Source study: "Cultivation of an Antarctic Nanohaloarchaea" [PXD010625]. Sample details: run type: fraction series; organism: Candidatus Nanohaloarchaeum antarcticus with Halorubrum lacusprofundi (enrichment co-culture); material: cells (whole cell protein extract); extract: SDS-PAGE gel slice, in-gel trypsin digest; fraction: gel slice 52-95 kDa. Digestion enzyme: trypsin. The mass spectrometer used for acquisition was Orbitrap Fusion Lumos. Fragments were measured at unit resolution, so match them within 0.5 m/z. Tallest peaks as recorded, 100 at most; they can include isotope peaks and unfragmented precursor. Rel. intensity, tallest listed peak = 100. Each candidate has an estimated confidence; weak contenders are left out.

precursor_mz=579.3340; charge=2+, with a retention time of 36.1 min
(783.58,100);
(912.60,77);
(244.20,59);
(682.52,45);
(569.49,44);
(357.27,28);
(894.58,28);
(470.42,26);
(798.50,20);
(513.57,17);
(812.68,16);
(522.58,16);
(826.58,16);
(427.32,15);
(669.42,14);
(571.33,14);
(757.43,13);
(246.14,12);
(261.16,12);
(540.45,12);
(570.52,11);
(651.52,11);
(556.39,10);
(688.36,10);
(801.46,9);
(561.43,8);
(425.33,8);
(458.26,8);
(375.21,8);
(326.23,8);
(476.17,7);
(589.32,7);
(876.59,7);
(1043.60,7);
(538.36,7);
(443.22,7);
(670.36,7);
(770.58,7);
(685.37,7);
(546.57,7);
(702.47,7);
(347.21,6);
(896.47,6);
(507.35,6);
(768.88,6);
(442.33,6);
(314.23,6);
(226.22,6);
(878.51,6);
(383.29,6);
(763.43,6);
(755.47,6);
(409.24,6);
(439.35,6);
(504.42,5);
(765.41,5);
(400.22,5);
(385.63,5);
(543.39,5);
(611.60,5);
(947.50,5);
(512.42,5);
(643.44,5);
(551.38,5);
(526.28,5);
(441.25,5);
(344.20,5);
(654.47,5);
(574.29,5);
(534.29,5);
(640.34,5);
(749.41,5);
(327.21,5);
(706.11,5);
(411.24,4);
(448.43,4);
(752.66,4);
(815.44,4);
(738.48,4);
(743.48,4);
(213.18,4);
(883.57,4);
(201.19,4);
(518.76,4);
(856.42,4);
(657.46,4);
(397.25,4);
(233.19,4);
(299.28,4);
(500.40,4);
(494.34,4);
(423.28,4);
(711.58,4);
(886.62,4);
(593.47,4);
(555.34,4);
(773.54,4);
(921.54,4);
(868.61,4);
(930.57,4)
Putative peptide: GGMETLVLLPK
Confidence in the match: 0.99
PTMs: none; Chemical formula: C52H92N12O15S; Bond coverage: 8 of 10; Stretches of unproven order: P10-K11
Ions assigned: 226.22 y(2)-H2O, 244.20 y(2), 246.14 b(3), 347.21 a(4), 357.27 y(3), 375.21 b(4), 458.26 b(5)-H2O, 470.42 y(4), 476.17 b(5), 513.57 y(9)-H2O++, 522.58 y(9)++, 569.49 y(5), 571.33 b(6)-H2O, 589.32 b(6), 682.52 y(6), 688.36 b(7), 783.58 y(7), 801.46 b(8), 894.58 y(8)-H2O, 896.47 b(9)-H2O, 912.60 y(8), 1043.60 y(9)